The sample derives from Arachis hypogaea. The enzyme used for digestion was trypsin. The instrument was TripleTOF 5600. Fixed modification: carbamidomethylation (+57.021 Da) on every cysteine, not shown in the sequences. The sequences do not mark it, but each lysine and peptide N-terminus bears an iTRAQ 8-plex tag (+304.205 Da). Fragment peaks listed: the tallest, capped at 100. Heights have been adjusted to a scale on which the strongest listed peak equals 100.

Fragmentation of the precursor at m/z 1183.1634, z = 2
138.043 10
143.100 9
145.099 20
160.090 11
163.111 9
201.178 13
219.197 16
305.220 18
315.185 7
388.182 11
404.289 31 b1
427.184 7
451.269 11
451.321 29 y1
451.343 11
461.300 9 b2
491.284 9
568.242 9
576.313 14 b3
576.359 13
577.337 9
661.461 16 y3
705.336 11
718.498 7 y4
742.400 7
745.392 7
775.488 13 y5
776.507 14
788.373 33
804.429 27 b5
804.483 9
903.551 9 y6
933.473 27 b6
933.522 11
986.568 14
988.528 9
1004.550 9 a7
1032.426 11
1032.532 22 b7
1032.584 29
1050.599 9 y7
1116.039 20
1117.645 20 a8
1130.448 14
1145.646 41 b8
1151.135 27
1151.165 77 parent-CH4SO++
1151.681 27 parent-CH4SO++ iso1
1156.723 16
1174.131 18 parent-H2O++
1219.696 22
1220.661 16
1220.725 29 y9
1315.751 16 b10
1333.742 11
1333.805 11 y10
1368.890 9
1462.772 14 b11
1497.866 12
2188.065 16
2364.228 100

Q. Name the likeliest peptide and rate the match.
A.
1. VGDEVEVLGLM[+15.9949]QGGPLK, 99%

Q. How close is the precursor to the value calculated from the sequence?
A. Calculated m/z: 1183.1665; error: -2.6 ppm.

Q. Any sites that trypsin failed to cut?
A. No missed sites.

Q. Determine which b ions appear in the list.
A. b1, b2, b3, b5, b6, b7, b8, b10 and b11.